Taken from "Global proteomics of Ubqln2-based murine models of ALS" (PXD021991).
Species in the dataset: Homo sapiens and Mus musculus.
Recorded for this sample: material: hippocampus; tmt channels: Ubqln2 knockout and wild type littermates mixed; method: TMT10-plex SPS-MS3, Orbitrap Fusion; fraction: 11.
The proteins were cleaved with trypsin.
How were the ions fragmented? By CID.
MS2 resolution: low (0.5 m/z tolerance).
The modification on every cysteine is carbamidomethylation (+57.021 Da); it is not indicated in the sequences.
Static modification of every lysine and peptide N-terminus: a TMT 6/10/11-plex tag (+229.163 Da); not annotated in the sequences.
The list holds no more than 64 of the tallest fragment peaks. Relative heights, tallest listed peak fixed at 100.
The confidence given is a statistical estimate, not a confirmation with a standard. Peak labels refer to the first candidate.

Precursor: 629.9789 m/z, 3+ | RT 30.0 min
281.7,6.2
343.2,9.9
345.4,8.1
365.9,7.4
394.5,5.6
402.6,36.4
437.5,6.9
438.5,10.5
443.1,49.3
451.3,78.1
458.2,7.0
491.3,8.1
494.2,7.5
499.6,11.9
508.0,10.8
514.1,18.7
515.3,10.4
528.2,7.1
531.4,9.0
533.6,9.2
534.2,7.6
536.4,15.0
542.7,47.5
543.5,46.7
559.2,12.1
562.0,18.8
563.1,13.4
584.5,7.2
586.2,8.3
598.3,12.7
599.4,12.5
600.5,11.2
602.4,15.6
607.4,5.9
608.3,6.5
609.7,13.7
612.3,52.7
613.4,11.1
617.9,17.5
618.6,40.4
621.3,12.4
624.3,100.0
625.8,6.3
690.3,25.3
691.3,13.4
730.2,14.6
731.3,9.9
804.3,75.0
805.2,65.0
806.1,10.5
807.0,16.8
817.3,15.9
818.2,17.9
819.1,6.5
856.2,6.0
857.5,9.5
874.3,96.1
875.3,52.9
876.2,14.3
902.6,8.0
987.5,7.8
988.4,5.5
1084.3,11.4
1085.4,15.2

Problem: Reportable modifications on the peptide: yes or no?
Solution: No modification to report.

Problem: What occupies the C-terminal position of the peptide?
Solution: Arginine [R].

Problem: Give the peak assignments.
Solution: y4 = 514.1, y6 +TD = 730.2, y7 +S = 817.3, y8 +G = 874.3, y8²⁺ = 437.5, y9 +L = 987.5, y9²⁺ = 494.2, y10 +P = 1084.3, y10²⁺ = 542.7, y12³⁺ +QN = 443.1, b3²⁺ +CTA = 281.7, b4 +Q = 690.3, b5 +N = 804.3, b5²⁺ = 402.6, b6²⁺ +P = 451.3, b7²⁺ +L = 508.0, b8²⁺ +G = 536.4, b13²⁺ = 807.0, b14²⁺ +T = 857.5, y8-H2O = 856.2, b10-H2O²⁺ = 621.3, b4 iso1 = 691.3, y8 iso1 = 875.3, y9 iso1 = 988.4

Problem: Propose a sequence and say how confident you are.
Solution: CTAQNPLGSTDTHTR (99%)

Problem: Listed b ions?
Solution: b3, b4, b5, b6, b7, b8, b13 and b14.